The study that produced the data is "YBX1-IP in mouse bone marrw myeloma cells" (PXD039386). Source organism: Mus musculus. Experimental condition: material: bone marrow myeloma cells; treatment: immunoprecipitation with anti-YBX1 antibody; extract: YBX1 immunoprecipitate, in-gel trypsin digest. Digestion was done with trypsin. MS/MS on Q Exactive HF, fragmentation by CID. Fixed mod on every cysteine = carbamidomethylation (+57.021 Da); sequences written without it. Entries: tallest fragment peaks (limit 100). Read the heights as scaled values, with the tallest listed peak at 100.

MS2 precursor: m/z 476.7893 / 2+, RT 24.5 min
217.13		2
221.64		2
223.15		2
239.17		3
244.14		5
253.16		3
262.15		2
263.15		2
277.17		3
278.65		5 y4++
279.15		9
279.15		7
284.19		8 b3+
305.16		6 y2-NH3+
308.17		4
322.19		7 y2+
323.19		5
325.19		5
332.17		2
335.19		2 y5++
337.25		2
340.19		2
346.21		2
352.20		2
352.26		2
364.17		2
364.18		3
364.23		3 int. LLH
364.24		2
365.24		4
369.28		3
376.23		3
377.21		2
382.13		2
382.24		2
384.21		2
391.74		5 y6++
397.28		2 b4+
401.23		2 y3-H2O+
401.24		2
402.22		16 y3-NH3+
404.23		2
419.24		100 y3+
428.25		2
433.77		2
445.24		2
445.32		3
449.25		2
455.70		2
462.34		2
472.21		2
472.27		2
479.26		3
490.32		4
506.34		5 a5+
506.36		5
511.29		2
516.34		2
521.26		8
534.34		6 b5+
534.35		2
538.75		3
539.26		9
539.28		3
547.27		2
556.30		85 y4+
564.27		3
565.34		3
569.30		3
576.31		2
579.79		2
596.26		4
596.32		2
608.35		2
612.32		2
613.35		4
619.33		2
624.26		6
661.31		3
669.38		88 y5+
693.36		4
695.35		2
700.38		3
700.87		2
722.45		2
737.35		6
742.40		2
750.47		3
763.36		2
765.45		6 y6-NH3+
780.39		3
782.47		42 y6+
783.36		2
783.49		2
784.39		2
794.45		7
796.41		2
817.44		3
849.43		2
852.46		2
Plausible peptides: {"GLLLHPFR": "98%"}
PTMs: none
Molecular formula: C46H73N13O9
Calculated monoisotopic mass: 951.5654 Da
Explained intensity: 61%
Bonds covered: 5 of 7
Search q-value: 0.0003
Protein: SEC24 homolog B, COPII coat complex component (Sec24b, Q80ZX0)
Location: 565-572
Organism: Mus musculus
Precursor neutral mass: 951.564 Da
Order not fixed by the main ion series: G1-L2, F7-R8